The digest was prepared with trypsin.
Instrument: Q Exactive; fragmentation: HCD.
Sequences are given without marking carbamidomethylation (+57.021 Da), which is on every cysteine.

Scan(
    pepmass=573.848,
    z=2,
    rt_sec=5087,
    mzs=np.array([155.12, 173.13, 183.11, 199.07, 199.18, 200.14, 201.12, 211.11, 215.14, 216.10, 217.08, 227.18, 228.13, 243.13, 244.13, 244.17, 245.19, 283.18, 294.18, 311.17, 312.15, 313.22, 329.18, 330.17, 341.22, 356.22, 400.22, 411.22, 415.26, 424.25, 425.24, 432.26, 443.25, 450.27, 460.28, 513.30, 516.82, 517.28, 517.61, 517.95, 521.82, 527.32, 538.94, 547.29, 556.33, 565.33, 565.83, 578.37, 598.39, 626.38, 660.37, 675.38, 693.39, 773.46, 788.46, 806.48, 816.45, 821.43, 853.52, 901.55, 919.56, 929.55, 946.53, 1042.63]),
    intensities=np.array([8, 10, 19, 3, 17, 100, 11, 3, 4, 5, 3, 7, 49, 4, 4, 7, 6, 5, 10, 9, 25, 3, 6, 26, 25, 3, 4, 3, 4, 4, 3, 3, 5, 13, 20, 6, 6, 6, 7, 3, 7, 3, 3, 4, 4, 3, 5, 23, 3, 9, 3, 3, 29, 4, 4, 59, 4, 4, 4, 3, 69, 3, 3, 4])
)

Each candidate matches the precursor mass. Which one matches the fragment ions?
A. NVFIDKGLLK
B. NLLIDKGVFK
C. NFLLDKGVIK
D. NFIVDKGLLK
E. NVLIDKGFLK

B, sequence NLLIDKGVFK.

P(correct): 99%
Fragment matches:
199.18	int LL-28
200.14	a2
211.11	b2-17
227.18	int LL
228.13	b2
244.13	int DK
294.18	y2
313.22	a3
341.22	b3
400.22	int DKGV
432.26	y4-18
450.27	y4
460.28	y8^2+
516.82	y9^2+
565.33	precursor-17^2+
578.37	y5
675.38	y6-18
693.39	y6
788.46	y7-18
806.48	y7
853.52	b8
901.55	y8-18
919.56	y8